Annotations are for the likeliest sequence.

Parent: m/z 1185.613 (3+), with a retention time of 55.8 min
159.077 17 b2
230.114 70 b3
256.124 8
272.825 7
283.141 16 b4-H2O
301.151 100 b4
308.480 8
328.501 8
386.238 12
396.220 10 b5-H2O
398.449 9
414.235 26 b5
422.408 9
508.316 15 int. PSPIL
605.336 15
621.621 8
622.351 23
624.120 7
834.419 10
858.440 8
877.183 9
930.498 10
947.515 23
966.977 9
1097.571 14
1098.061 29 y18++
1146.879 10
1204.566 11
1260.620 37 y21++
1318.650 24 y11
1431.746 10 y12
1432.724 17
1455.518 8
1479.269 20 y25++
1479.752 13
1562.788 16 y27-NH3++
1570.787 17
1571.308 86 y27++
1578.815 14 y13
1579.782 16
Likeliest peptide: SAAALPSPILNPDIPYN(deam)QLFINNEWQDAVSKK, 45% or SAAALPSPILNPDIPYNQ(deam)LFINNEWQDAVSKK, 25% or SAAALPSPILNPDIPYNQLFINN(deam)EWQDAVSKK, 5% or SAAALPSPILNPDIPYNQLFIN(deam)NEWQDAVSKK, 5%
Positional isomers that this scan does not fully resolve.
From protein: Aldehyde dehydrogenase X, mitochondrial (ALDH1B1, P30837) | Taxon: Homo sapiens

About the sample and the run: Source organism: Homo sapiens. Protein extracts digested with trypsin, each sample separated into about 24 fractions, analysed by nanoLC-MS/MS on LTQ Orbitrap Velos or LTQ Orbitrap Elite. Frag. method: HCD.